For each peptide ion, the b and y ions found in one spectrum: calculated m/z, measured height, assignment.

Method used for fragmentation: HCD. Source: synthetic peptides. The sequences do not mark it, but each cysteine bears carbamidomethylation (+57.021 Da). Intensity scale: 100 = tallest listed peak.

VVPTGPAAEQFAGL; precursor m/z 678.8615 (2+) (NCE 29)
[
  (132.102 71) (y1+)
  (189.123 100) (y2+)
  (199.144 47) (b2+)
  (260.160 34) (y3+)
  (296.197 20) (b3+)
  (397.245 21) (b4+)
  (407.229 17) (y4+)
  (454.266 53) (b5+)
  (535.287 11) (y5+)
  (551.319 80) (b6+)
  (622.356 48) (b7+)
  (664.330 14) (y6+)
  (693.393 28) (b8+)
  (822.436 15) (b9+)
  (903.457 7) (y9+)
  (950.494 32) (b10+)
  (960.479 11) (y10+)
  (1097.563 31) (b11+)
  (1158.579 20) (y12+)
  (1168.600 15) (b12+)
]

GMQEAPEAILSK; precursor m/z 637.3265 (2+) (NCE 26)
[
  (147.113 2) (y1+)
  (189.069 13) (b2+)
  (234.145 9) (y2+)
  (317.128 18) (b3+)
  (347.229 15) (y3+)
  (379.226 16) (y7++)
  (414.745 3) (y8++)
  (446.170 14) (b4+)
  (460.313 4) (y4+)
  (517.208 22) (b5+)
  (531.350 4) (y5+)
  (543.295 29) (y10++)
  (608.816 2) (y11++)
  (660.393 2) (y6+)
  (757.445 100) (y7+)
  (814.340 1) (b8+)
  (828.483 41) (y8+)
  (927.424 3) (b9+)
  (957.525 41) (y9+)
  (1040.508 2) (b10+)
  (1085.584 10) (y10+)
]

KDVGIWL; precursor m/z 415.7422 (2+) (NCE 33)
[
  (132.102 100) (y1+)
  (244.129 44) (b2+)
  (318.181 25) (y2+)
  (343.198 17) (b3+)
  (350.195 2) (b6++)
  (400.219 16) (b4+)
  (513.303 67) (b5+)
  (699.382 12) (b6+)
]

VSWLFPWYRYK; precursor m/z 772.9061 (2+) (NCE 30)
[
  (147.113 2) (y1+)
  (187.108 2) (b2+)
  (373.187 18) (b3+)
  (456.740 6) (y6++)
  (466.277 3) (y3+)
  (486.271 10) (b4+)
  (530.274 7) (y7++)
  (586.816 2) (y8++)
  (629.341 3) (y4+)
  (633.340 3) (b5+)
  (679.856 8) (y9++)
  (723.372 5) (y10++)
  (815.420 5) (y5+)
  (912.473 100) (y6+)
  (1059.541 44) (y7+)
  (1172.625 14) (y8+)
  (1358.704 2) (y9+)
  (1445.736 2) (y10+)
]

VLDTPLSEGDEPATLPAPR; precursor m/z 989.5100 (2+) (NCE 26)
[
  (213.160 8) (b2+)
  (272.172 11) (y2+)
  (328.187 10) (b3+)
  (343.209 1) (y3+)
  (429.234 25) (b4+)
  (440.262 61) (y4+)
  (526.287 4) (b5+)
  (553.346 18) (y5+)
  (639.371 10) (b6+)
  (654.393 6) (y6+)
  (726.403 4) (b7+)
  (775.396 100) (y15++)
  (822.483 40) (y8+)
  (825.920 21) (y16++)
  (855.446 14) (b8+)
  (883.434 3) (y17++)
  (912.467 3) (b9+)
  (939.976 1) (y18++)
  (951.526 14) (y9+)
  (1027.494 6) (b10+)
  (1066.553 7) (y10+)
  (1123.574 42) (y11+)
  (1156.537 10) (b11+)
  (1252.617 18) (y12+)
  (1324.627 3) (b13+)
  (1339.649 24) (y13+)
  (1425.674 3) (b14+)
  (1452.733 3) (y14+)
  (1538.758 6) (b15+)
  (1549.786 25) (y15+)
]